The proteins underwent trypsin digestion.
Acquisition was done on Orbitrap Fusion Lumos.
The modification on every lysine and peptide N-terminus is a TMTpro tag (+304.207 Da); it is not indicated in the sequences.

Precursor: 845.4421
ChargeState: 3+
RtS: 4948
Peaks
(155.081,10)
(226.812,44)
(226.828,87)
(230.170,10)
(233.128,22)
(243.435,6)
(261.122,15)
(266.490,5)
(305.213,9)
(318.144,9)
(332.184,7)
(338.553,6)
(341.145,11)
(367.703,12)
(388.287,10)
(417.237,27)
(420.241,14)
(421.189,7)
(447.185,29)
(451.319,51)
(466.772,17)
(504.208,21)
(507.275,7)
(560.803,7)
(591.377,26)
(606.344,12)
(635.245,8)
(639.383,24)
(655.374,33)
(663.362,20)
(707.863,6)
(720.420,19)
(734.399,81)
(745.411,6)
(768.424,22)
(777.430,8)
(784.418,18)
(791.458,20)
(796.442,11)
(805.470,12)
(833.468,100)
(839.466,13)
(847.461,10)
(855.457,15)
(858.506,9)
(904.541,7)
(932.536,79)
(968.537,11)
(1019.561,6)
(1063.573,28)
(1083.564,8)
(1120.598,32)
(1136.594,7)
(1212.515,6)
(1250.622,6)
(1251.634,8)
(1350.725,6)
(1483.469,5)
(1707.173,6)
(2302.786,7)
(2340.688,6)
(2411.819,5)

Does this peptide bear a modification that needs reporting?
Yes, the peptide bears oxidation on M18.

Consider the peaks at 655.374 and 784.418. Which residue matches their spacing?
For a gap of 129.044, the match is glutamate (E), with residue mass 129.043.

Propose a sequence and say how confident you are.
1. DSVGAVVMGPYADLAEGM(+15.99)K - 99%

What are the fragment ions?
155.081: internal-GP
233.128: internal-PY-CO
261.122: internal-PY
305.213: cleaved tag
318.144: internal-GPY
420.241: b1
447.185: internal-PYAD
451.319: y1
507.275: b2
591.377: y3-CH4SO
606.344: b3
655.374: y3
663.362: b4
707.863: y10 2+
720.420: y4-CH4SO
734.399: b5
784.418: y4
791.458: y5-CH4SO
805.470: a6
833.468: b6
855.457: y5
904.541: a7
932.536: b7
968.537: y6
1019.561: y7-CH4SO
1063.573: b8
1083.564: y7
1120.598: b9
1136.594: y8-H2O
1350.725: y10-CH4SO

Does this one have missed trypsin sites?
No missed cleavages.

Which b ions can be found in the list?
b1, b2, b3, b4, b5, b6, b7, b8 and b9.

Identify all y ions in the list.
y1, y3, y4, y5, y6, y7 and y10.

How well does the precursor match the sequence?
Theory gives m/z 845.4424; the error is then -0.3 ppm.